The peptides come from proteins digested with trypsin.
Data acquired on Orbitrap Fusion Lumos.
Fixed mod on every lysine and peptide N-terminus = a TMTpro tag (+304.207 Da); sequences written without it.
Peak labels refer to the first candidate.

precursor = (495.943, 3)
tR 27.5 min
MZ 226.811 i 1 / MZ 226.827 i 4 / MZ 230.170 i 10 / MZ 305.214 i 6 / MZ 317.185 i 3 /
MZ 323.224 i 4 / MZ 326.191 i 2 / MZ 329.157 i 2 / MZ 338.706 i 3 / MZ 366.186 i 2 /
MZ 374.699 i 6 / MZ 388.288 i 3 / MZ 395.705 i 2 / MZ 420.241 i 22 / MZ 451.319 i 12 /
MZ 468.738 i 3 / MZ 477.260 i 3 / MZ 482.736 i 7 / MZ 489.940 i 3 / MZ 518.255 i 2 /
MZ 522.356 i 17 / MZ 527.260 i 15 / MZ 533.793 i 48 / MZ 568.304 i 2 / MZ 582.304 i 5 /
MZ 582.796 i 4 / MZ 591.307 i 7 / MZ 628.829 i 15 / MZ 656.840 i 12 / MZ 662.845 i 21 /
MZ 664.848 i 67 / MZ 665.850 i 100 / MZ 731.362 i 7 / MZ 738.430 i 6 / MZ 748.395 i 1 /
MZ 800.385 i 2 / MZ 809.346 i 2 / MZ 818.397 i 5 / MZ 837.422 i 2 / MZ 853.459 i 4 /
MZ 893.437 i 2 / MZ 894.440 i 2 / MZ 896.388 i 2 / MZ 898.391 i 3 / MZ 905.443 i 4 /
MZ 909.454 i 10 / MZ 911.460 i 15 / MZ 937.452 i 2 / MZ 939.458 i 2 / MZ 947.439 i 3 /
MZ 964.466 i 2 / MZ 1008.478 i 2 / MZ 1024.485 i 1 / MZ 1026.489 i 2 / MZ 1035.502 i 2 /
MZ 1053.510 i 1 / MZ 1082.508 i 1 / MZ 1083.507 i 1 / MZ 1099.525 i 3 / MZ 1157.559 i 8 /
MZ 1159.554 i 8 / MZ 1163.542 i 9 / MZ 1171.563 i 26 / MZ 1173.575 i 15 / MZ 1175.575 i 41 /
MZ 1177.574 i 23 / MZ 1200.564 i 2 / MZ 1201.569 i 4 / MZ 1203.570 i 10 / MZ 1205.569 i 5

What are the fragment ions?
y(1) +K = 451.319; y(2) +A = 522.356; y(4) +SE = 738.430; y(5) +D = 853.459; y(7)++ +GR = 533.793; b(1) +N[Deamidated] = 420.241; b(2) +G = 477.260; b(3)++ +R = 317.185; b(4) +D = 748.395; b(4)++ = 374.699; b(6) +SE = 964.466; b(6)++ = 482.736; b(7) +A = 1035.502; b(7)++ = 518.255; b(4)-NH3 = 731.362; b(4)-NH3++ = 366.186; b(5)-NH3 = 818.397; b(6)-NH3 = 947.439; prec-H2O+++ = 489.940; internal GRD = 329.157; intact tag = 305.214

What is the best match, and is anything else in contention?
N[Deamidated]GRDSEAK
P(correct): 99%

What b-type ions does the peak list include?
b1, b2, b3, b4, b6 and b7.